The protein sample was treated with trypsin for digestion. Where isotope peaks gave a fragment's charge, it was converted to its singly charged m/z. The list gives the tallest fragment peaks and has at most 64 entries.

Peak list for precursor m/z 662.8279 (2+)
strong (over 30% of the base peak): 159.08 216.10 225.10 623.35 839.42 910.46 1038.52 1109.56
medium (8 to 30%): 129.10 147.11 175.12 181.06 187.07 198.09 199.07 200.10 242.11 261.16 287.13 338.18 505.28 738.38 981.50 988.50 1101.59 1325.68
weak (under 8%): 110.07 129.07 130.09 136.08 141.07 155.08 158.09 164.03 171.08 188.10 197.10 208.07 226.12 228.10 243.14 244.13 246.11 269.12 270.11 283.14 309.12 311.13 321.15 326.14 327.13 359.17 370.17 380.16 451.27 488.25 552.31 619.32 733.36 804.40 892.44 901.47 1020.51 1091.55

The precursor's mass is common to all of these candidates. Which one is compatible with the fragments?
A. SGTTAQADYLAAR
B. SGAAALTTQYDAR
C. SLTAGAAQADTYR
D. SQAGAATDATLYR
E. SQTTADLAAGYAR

D
Compare the matched b and y ions: 3 for A, 6 for B, 3 for C, 13 for D and 4 for E.

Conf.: 99%
What each peak is: 129.07 internal AG, 136.08 immonium Y, 158.09 y1-NH3, 159.08 internal DA-CO, 175.12 y1, 187.07 internal DA, 188.10 a2, 198.09 b2-H2O, 199.07 b2-NH3, 200.10 internal QA, 216.10 b2, 226.12 internal AAT-H2O, 244.13 internal AAT, 269.12 b3-H2O, 270.11 b3-NH3, 287.13 b3, 321.15 y2-NH3, 326.14 b4-H2O, 327.13 b4-NH3, 338.18 y2, 451.27 y3, 552.31 y4, 623.35 y5, 738.38 y6, 839.42 y7, 910.46 y8, 981.50 y9, 1020.51 y10-H2O, 1038.52 y10, 1091.55 y11-H2O, 1109.56 y11